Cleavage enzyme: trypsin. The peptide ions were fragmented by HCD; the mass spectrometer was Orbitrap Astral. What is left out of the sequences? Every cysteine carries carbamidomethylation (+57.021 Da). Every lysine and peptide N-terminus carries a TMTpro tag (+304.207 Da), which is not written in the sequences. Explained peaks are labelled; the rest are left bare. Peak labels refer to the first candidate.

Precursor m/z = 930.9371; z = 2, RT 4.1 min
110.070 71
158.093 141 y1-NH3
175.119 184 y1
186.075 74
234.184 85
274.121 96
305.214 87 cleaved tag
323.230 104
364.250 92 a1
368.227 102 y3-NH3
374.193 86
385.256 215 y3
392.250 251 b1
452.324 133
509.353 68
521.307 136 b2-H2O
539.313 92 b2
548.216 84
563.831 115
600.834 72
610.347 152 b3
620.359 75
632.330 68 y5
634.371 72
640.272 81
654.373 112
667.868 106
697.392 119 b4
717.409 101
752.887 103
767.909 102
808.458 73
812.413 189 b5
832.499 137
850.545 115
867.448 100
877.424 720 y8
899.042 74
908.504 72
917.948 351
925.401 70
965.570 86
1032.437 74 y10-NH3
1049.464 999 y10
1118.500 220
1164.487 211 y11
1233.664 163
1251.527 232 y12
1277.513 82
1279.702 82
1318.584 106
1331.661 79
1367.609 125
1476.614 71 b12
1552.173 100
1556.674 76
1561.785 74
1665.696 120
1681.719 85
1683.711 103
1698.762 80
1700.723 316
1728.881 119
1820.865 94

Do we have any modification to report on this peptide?
Negative.

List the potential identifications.
SFASDGDSGTCSPLR
Confidence: 99%

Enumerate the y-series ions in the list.
y1, y3, y5, y8, y10, y11 and y12.